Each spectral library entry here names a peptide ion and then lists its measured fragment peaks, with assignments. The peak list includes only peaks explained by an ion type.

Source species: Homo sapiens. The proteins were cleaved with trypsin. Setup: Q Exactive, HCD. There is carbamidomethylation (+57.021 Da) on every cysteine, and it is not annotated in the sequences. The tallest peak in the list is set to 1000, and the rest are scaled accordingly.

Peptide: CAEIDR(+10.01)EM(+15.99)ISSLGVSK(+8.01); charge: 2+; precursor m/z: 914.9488
137.116 | 387 (y1-H2O)
155.127 | 265 (y1)
204.080 | 133 (a2)
224.148 | 278 (y2-H2O)
232.075 | 125 (b2)
242.158 | 751 (y2)
341.225 | 175 (y3)
361.118 | 179 (b3)
398.248 | 371 (y4)
511.333 | 70 (y5)
516.211 | 56 (b8^2)
607.262 | 69 (b10-H2O^2)
685.396 | 69 (y7)
882.947 | 1000 (parent-CH4SO^2)
905.935 | 120 (parent-H2O^2)
906.436 | 147 (parent-NH3^2)
1523.732 | 68 (b14-CH4SO)
1587.724 | 131 (b14)
Conf.: secure, 99%

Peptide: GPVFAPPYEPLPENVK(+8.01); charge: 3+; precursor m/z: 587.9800
102.055 | 338 (imm(E))
120.081 | 186 (imm(F))
127.087 | 155 (a2)
136.076 | 420 (imm(Y))
137.116 | 88 (y1-H2O)
155.081 | 268 (b2)
155.127 | 127 (y1)
183.149 | 414 (int. PL-CO)
211.144 | 154 (int. PL)
226.154 | 88 (a3)
227.102 | 124 (int. EP)
233.128 | 84 (int. PY-CO)
254.149 | 101 (b3)
261.123 | 70 (int. PY)
297.670 | 87 (y5^2)
341.145 | 316 (int. PEN)
351.208 | 69 (y3-NH3)
358.175 | 139 (int. PPY)
368.237 | 149 (y3)
390.166 | 85 (int. PYE)
440.213 | 182 (int. PENV)
444.260 | 89 (a5)
472.254 | 281 (b5)
487.218 | 264 (int. PPYE)
569.307 | 200 (b6)
577.310 | 61 (y5-NH3)
594.332 | 1000 (y5)
645.844 | 70 (y11^2)
666.360 | 78 (b7)
707.418 | 77 (y6)
804.470 | 358 (y7)
829.425 | 110 (b8)
958.461 | 81 (b9)
Conf.: secure, 99%

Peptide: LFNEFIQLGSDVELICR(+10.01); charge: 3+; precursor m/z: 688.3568
101.071 | 216 (imm(Q))
102.055 | 209 (imm(E))
120.081 | 1000 (imm(F))
171.113 | 101 (int. LG)
185.127 | 264 (y1)
201.123 | 108 (int. VE-CO)
229.118 | 100 (int. VE)
233.164 | 336 (a2)
242.149 | 155 (int. IQ)
244.092 | 192 (int. NE)
261.160 | 153 (b2)
345.157 | 259 (y2)
375.202 | 92 (b3)
391.160 | 311 (int. FNE)
458.242 | 361 (y3)
504.244 | 182 (b4)
571.325 | 493 (y4)
651.311 | 177 (b5)
700.367 | 712 (y5)
764.395 | 98 (b6)
799.437 | 293 (y6)
914.459 | 170 (y7)
1001.496 | 176 (y8)
1040.496 | 91 (y9-H2O)
1058.515 | 414 (y9)
1171.598 | 140 (y10)
Conf.: secure, 99%